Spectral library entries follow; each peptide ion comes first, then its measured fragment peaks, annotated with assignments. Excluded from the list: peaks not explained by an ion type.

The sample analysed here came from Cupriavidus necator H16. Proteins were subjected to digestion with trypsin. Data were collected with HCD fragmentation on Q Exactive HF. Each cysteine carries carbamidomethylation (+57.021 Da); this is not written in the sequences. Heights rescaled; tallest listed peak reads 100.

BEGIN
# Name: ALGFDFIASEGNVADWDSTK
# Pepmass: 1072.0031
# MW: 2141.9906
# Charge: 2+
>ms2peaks
147.113=4 (y1)
157.134=15 (a2)
177.102=5 (GF-CO internal)
185.128=14 (b2)
205.097=4 (GF internal)
242.150=18 (b3)
248.160=4 (y2)
261.160=4 (FI internal)
263.102=7 (FD internal)
320.124=16 (GFD internal)
332.196=5 (FIA internal)
335.193=12 (y3)
361.223=10 (a4)
376.187=5 (DFI internal)
389.219=5 (b4)
410.172=4 (FDF internal)
433.209=13 (LGFD internal)
447.224=6 (DFIA internal)
450.219=15 (y4)
467.192=8 (GFDF internal)
486.235=14 (b5-H2O)
504.246=20 (b5)
623.319=11 (a6)
633.303=5 (b6-H2O)
636.299=36 (y5)
651.314=26 (b6)
736.404=7 (a7)
746.392=4 (b7-H2O)
751.325=20 (y6)
764.399=8 (b7)
822.363=32 (y7)
835.433=4 (b8)
921.429=10 (y8)
1035.474=9 (y9)
1092.495=44 (y10)
1203.522=5 (y11-H2O)
1221.540=23 (y11)
1291.556=3 (y12-NH3)
1308.571=62 (y12)
1361.601=9 (y13-H2O)
1379.609=100 (y13)
1492.694=33 (y14)
1639.765=11 (y15)
1754.790=12 (y16)
END
ID confidence: 99%

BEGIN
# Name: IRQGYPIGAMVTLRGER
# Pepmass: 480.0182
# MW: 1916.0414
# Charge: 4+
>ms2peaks
136.076=13 (Imm-Y)
175.119=9 (y1)
183.149=14 (PI-CO internal)
211.144=3 (PI internal)
253.166=3 (b2-NH3)
260.106=3 (GAM internal)
270.193=1 (b2)
309.672=3 (b5^2)
358.198=13 (b6^2)
361.182=2 (y3)
366.211=1 (y6^2)
415.746=4 (y7^2)
427.278=1 (a4)
433.911=5 (y12^3)
455.272=9 (b4)
505.249=1 (RQGY internal)
516.785=6 (y9^2)
536.290=1 (y10-H2O^2)
536.787=2 (y10-NH3^2)
545.295=100 (y10^2)
590.341=16 (a5)
601.837=25 (y11^2)
613.341=2 (y5-NH3)
618.336=44 (b5)
650.364=22 (y12^2)
714.389=6 (y6-NH3)
731.420=1 (y6)
813.458=4 (y7-NH3)
944.500=1 (y8-NH3)
1072.554=1 (y10-NH3)
END
ID confidence: 99%

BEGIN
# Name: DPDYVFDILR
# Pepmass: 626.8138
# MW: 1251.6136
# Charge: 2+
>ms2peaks
88.040=4 (a1)
120.081=21 (Imm-F)
136.076=24 (Imm-Y)
158.092=4 (y1-NH3)
175.119=30 (y1)
185.092=48 (a2)
213.087=50 (b2)
235.108=7 (FD-CO internal)
251.102=10 (DY-CO internal)
263.103=5 (FD internal)
271.176=4 (y2-NH3)
279.098=7 (DY internal)
288.203=9 (y2)
310.103=14 (b3-H2O)
328.114=100 (b3)
362.171=4 (VFD internal)
376.151=14 (PDY internal)
401.287=34 (y3)
463.182=23 (a4)
491.177=21 (b4)
516.314=20 (y4)
562.252=5 (a5)
569.301=4 (y9^2)
569.802=5 (y9^2 iso1)
590.245=7 (b5)
663.383=100 (y5)
762.451=85 (y6)
925.515=49 (y7)
1040.542=42 (y8)
END
ID confidence: 99%